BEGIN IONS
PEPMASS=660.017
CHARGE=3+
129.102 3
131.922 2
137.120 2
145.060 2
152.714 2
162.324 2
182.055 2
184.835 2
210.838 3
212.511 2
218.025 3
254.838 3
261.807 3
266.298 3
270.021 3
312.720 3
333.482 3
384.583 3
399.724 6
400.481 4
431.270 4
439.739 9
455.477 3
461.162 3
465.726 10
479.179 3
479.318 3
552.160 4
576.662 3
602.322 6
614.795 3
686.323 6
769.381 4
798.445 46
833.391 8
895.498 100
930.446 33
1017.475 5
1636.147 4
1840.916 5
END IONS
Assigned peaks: y(5) at 602.32, y(7) +PV at 798.45, y(7)++ at 399.72, y(8) +P at 895.50, b(8) at 769.38, y(8)-NH3++ at 439.74
What it could be: {"LAEGQNGVISNPPVVDNVR": "60%"}
Neutral mass: 1977.029 Da

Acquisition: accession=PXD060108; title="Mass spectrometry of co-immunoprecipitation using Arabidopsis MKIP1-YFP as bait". The sample was prepared from Arabidopsis thaliana. The sample: strain: Col-0; extract: anti-YFP co-immunoprecipitate. Enzyme: trypsin. Instrument | Q Exactive. Peaks come from MaxQuant's processed lists, in which most multiply charged fragments are given as 1+.